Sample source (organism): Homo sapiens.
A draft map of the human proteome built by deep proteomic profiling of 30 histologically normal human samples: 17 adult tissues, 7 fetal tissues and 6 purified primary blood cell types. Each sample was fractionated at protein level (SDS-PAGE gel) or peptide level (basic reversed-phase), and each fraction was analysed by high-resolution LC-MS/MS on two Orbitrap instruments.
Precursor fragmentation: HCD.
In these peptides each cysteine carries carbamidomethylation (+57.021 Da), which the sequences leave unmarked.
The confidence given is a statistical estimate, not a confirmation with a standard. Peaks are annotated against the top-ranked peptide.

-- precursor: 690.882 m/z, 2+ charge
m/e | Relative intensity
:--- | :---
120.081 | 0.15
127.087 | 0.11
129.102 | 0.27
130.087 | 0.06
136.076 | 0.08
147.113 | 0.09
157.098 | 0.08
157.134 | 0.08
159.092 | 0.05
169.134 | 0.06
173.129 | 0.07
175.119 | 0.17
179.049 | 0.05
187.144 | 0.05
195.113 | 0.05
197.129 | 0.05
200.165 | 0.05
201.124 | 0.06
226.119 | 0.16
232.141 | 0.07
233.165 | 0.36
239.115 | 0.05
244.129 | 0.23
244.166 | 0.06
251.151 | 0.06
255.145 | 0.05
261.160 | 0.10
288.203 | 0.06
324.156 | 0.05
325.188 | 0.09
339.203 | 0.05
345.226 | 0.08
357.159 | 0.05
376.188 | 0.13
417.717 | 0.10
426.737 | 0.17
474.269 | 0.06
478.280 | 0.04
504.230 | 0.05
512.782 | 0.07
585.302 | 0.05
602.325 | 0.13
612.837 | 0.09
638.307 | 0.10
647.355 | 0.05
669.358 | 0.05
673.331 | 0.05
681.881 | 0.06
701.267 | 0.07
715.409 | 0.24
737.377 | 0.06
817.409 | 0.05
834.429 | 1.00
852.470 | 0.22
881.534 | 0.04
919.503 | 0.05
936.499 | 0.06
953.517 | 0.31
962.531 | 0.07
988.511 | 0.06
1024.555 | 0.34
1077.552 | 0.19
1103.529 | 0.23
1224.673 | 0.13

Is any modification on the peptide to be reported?
None to report.

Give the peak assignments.
| m/z | ion |
|---|---|
| 175.119 | y1+ |
| 232.141 | y2+ |
| 345.226 | y3+ |
| 474.269 | y4+ |
| 602.325 | y5+ |
| 715.409 | y6+ |
| 852.470 | y7+ |
| 426.737 | y7++ |
| 953.517 | y8+ |
| 1024.555 | y9+ |
| 512.782 | y9++ |
| 1224.673 | y11+ |
| 612.837 | y11++ |
| 157.098 | b2+ |
| 244.129 | b3+ |
| 585.302 | y5-NH3+ |
| 936.499 | y8-NH3+ |
| 226.119 | b3-H2O+ |
| 339.203 | b4-H2O+ |
| 129.102 | a2+ |
| 681.881 | precursor-H2O++ |
| 173.129 | int SL-CO |
| 201.124 | int SL |
| 239.115 | int TH |
| 251.151 | int HL |

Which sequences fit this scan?
GVSLATHLQELGR (prob. 99%)